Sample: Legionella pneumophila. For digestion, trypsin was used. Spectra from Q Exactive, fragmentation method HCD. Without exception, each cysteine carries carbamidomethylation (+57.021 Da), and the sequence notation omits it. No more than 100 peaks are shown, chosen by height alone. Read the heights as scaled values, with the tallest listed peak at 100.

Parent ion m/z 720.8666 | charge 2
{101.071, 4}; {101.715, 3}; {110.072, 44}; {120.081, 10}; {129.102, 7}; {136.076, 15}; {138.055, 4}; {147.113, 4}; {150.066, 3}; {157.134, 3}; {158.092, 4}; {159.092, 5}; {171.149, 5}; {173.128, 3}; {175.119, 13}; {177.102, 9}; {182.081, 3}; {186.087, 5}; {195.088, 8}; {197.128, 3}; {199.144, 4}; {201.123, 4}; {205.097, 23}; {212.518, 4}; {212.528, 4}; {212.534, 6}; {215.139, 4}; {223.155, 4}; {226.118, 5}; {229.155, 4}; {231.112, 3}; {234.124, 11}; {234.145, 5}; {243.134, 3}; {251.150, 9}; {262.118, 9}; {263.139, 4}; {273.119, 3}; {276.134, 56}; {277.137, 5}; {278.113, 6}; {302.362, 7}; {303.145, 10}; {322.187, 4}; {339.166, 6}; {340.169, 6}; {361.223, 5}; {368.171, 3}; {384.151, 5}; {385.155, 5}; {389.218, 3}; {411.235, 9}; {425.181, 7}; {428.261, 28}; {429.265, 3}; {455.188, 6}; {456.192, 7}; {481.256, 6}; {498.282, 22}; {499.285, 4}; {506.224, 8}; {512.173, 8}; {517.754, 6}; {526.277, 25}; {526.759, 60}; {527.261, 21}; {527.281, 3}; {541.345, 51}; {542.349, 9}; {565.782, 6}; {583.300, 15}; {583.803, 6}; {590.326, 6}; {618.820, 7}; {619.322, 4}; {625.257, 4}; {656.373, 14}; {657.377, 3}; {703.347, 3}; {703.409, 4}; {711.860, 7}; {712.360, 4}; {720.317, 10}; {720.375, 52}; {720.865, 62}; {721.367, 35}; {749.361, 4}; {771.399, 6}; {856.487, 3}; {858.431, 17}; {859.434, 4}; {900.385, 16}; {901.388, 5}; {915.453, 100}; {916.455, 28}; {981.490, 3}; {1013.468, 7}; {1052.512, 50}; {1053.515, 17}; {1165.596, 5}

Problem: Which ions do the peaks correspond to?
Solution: 175.119 [y1 +R], 428.261 [y4 +PGV], 541.345 [y5 +I], 656.373 [y6 +D], 771.399 [y7 +D], 858.431 [y8 +S], 915.453 [y9 +G], 1052.512 [y10 +H], 526.759 [y10++], 1165.596 [y11 +L], 618.820 [y12++ +A], 205.097 [b2 +GF], 276.134 [b3 +A], 389.218 [b4 +L], 526.277 [b5 +H], 583.300 [b6 +G], 900.385 [b9 +SDD], 1013.468 [b10 +I], 158.092 [y1-NH3], 411.235 [y4-NH3], 517.754 [y10-H2O++], 177.102 [a2], 361.223 [a4], 498.282 [a5], 711.860 [prec-H2O++], 720.865 [prec++], 195.088 [internal HG], 223.155 [internal LH-CO], 251.150 [internal LH], 322.187 [internal ALH], 110.072 [imm(H)], 120.081 [imm(F)], 277.137 [b3 isotope], 429.265 [y4 isotope], 499.285 [a5 isotope], 527.261 [y10++ isotope], 527.281 [b5 isotope], 542.349 [y5 isotope], 619.322 [y12++ isotope], 657.377 [y6 isotope], 712.360 [prec-H2O++ isotope], 721.367 [prec++ isotope], 859.434 [y8 isotope], 901.388 [b9 isotope], 916.455 [y9 isotope], 1053.515 [y10 isotope]

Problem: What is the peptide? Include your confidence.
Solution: GFALHGSDDIPGVR
Probability correct: 0.99
Next best: none in contention

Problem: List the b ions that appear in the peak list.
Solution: b2, b3, b4, b5, b6, b9 and b10.

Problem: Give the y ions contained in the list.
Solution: y1, y4, y5, y6, y7, y8, y9, y10, y11 and y12.

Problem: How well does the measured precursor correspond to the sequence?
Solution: +2.0 ppm, based on a calculated m/z of 720.8651.